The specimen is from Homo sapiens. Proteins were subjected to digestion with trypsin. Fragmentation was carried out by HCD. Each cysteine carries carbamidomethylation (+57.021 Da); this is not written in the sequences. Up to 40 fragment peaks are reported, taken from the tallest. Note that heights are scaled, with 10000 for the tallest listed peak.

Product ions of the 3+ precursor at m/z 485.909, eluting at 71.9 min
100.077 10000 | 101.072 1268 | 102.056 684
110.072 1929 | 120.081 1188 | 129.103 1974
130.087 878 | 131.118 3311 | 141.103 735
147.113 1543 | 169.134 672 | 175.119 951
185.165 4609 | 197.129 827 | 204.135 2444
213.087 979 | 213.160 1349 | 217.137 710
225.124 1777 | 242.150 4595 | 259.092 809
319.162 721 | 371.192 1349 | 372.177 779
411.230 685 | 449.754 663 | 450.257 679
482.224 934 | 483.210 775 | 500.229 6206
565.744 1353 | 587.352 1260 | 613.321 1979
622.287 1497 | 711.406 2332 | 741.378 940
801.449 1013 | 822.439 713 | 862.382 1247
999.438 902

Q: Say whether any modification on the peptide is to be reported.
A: No, there is none to report.

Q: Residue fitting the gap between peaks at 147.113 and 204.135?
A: With a residue mass of 57.021, glycine (G) matches the gap of 57.022.

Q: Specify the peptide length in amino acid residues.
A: Residue count: 13.

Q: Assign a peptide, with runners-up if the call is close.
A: {"LVIMHEEGEVDGK": "high"}

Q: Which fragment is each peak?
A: 102.056 (immonium E) | 110.072 (immonium H) | 129.103 (y1-H2O) | 130.087 (y1-NH3) | 147.113 (y1) | 185.165 (a2) | 204.135 (y2) | 213.160 (b2) | 319.162 (y3) | 565.744 (y10++) | 622.287 (y11++) | 862.382 (y8) | 999.438 (y9)

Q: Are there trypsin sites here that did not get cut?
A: None.

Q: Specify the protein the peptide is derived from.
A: Vinculin (VCL, P18206), residues 23 to 35.

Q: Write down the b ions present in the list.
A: b2.

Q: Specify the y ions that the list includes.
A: y1, y2, y3, y8, y9, y10 and y11.